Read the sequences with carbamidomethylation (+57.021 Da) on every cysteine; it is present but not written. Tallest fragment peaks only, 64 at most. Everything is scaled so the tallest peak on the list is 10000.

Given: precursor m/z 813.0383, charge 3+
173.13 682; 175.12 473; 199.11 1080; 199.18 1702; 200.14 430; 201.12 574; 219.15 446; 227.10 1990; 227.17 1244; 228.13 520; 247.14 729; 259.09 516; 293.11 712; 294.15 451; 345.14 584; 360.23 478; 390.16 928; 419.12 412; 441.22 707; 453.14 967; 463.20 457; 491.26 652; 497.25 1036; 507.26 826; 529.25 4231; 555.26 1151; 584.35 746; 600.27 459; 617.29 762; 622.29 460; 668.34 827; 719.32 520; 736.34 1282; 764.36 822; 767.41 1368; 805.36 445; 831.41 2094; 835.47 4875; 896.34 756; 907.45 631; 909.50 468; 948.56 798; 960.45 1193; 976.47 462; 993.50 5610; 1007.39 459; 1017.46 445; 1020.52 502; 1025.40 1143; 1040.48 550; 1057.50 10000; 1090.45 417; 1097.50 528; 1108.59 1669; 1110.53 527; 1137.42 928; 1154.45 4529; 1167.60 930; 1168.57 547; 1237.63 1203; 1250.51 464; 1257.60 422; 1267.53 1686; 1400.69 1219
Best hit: VFIM[Oxidation]DNCEELIPEYLNFM[Oxidation]K
Reliability: 0.90
Modifications: oxidation on M4 and oxidation on M18 | Monoisotopic mass: 2436.1051 Da | Bonds covered: 14 of 18 | From protein: Heat shock protein 83 (A0A7M7GKI1) | Location: 360-378 | Taxon: Nasonia vitripennis | Residues whose order the peaks leave open: V1-F2, N6-E8, M18-K19
Peak assignments:
173.13 682 unassigned; 175.12 473 unassigned; 199.11 1080 internal PE-CO; 199.18 1702 internal LI-CO; 200.14 430 internal LN-CO; 201.12 574 unassigned; 219.15 446 a_2; 227.10 1990 internal PE; 227.17 1244 internal LI; 228.13 520 internal LN; 247.14 729 b_2; 259.09 516 internal EE; 293.11 712 internal EY; 294.15 451 y_2; 345.14 584 unassigned; 360.23 478 b_3; 390.16 928 internal PEY; 419.12 412 internal CEE; 441.22 707 y_3; 453.14 967 unassigned; 463.20 457 unassigned; 491.26 652 y_4-CH4SO; 497.25 1036 y_8-CH4SO++; 507.26 826 b_4; 529.25 4231 y_8++; 555.26 1151 y_4; 584.35 746 unassigned; 600.27 459 unassigned; 617.29 762 unassigned; 622.29 460 b_5; 668.34 827 y_5; 719.32 520 unassigned; 736.34 1282 unassigned; 764.36 822 internal PEYLNF; 767.41 1368 y_6-CH4SO; 805.36 445 unassigned; 831.41 2094 y_6; 835.47 4875 unassigned; 896.34 756 unassigned; 907.45 631 unassigned; 909.50 468 unassigned; 948.56 798 unassigned; 960.45 1193 y_7; 976.47 462 unassigned; 993.50 5610 y_8-CH4SO; 1007.39 459 b_8-H2O; 1017.46 445 unassigned; 1020.52 502 unassigned; 1025.40 1143 b_8; 1040.48 550 y_8-NH3; 1057.50 10000 y_8; 1090.45 417 b_9-CH4SO; 1097.50 528 unassigned; 1108.59 1669 unassigned; 1110.53 527 unassigned; 1137.42 928 b_9-NH3; 1154.45 4529 b_9; 1167.60 930 unassigned; 1168.57 547 unassigned; 1237.63 1203 unassigned; 1250.51 464 b_10-NH3; 1257.60 422 unassigned; 1267.53 1686 b_10; 1400.69 1219 unassigned

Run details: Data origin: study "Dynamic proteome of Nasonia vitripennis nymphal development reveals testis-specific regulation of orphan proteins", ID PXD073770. Sample organism: Nasonia vitripennis. Protein digestion was performed with trypsin. Spectra from Q Exactive HF.